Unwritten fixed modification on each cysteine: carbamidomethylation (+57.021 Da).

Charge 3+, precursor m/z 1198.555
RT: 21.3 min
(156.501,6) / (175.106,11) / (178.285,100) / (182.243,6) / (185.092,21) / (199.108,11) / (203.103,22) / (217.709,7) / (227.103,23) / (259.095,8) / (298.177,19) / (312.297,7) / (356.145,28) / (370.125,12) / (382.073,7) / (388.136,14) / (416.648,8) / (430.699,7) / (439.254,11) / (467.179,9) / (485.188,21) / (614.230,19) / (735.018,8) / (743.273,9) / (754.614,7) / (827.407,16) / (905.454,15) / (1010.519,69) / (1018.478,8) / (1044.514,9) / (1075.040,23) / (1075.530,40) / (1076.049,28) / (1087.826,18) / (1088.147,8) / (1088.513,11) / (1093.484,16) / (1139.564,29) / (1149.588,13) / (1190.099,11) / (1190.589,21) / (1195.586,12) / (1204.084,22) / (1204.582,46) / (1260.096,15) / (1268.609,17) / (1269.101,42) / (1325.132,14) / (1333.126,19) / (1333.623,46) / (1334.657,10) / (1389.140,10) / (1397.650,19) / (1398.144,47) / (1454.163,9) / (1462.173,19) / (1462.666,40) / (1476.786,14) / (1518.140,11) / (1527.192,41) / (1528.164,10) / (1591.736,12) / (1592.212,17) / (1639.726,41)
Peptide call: TTIPEEEEEEEEEPIGVAVEEERFHQQGAPR (prob. 90%)
Mods: none | Molecular formula: C152H233N41O60 | Calculated mass: 3592.6441 Da | Cleavages seen: 12 of 30 | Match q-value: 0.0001 | Protein match: Lamin-B1 (Lmnb1, P14733) | Protein positions: 549-579 | Organism: Mus musculus | Precursor neutral mass: 3592.643 Da | Order not shown by the fragments: P4-E6, P14-I15, G16-V17, A18-R31
Assignments: y18++ at 1010.519, y24++ iso1 at 1398.144, y21++ iso1 at 1204.582, y23++ iso1 at 1333.623, y22++ iso1 at 1269.101, y28++ at 1639.726, y25++ iso1 at 1462.666, y20++ at 1139.564, int PEE at 356.145, y19++ at 1075.040, b2 at 203.103, y21++ at 1204.084, int PEEE at 485.188, b2-H2O at 185.092, b3-H2O at 298.177, y23++ at 1333.126, y25++ at 1462.173, y24++ at 1397.650, int PEEEE at 614.230, y22++ at 1268.609, y14++ at 827.407, y22-NH3++ at 1260.096, y16++ at 905.454, int EEE at 388.136, int EEE-H2O at 370.125, a2 at 175.106, y24-NH3++ at 1389.140, int PEEEEE at 743.273

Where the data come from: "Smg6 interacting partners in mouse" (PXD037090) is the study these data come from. The sample derives from Mus musculus. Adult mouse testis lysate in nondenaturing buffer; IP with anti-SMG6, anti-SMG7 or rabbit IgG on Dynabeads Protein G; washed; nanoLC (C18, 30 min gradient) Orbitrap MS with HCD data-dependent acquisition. Sample conditions: material: chromatoid body from testis; genotype: control (Smg6 floxed, Ngn3-Cre negative); extract: DDX4 immunoprecipitation (chromatoid body isolation). Peptides were produced with trypsin as the protease. Instrument used: LTQ Orbitrap Elite. Fragmentation used: HCD.